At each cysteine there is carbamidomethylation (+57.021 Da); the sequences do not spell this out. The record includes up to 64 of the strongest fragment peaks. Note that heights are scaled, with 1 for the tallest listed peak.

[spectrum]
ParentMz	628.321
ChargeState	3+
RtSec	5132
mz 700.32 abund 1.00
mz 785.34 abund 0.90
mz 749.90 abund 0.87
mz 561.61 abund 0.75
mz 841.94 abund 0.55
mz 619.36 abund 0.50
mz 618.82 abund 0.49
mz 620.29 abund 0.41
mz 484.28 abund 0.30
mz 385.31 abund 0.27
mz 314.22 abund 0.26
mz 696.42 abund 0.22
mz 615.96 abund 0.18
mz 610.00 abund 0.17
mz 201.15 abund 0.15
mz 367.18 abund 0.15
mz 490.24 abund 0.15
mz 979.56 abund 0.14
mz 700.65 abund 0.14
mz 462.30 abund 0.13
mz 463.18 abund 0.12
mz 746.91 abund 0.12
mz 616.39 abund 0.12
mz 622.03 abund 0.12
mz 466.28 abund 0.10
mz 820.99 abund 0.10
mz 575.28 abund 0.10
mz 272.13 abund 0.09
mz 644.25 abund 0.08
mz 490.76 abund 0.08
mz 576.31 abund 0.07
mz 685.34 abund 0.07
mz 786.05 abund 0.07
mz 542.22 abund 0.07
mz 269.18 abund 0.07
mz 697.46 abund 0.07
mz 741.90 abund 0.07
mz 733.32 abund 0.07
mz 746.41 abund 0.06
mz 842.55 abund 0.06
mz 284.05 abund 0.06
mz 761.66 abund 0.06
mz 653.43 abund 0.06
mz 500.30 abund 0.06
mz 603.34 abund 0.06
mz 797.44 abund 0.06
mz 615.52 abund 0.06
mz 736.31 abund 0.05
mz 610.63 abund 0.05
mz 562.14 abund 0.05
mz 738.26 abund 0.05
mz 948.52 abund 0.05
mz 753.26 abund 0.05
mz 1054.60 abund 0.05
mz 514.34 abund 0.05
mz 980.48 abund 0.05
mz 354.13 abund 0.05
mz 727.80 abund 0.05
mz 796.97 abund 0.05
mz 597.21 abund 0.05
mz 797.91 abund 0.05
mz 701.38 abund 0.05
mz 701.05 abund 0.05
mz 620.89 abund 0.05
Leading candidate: SLLAVCPNNNEVHIFR
Estimated confidence: 90%
Mods: only the fixed ones; Calculated monoisotopic mass: 1881.9520 Da; Share of listed intensity explained: 52%; Cleavages seen: 5 of 15; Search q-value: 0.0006; Measured neutral mass: 1881.941 Da
Ions assigned: 700.32 -> y11²⁺, 785.34 -> y13²⁺, 749.90 -> y12²⁺, 561.61 -> y14³⁺, 841.94 -> y14²⁺, 484.28 -> b5, 385.31 -> b4, 314.22 -> b3, 201.15 -> b2, 367.18 -> b4-H2O, 616.39 -> a6, 466.28 -> b5-H2O, 644.25 -> b6, 653.43 -> y5-H2O

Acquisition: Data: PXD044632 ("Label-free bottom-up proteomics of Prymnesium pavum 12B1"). The sample was sourced from Prymnesium parvum. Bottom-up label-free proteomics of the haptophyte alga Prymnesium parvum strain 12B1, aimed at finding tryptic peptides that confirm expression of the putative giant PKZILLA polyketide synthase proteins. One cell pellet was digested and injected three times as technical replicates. The sample: strain: 12B1; material: lyophilized cell pellet; extract: tryptic peptides (urea/SDS lysate). The proteins underwent trypsin digestion. Acquisition: CID on Orbitrap Fusion. Expect fragment mass errors of up to 0.5 m/z.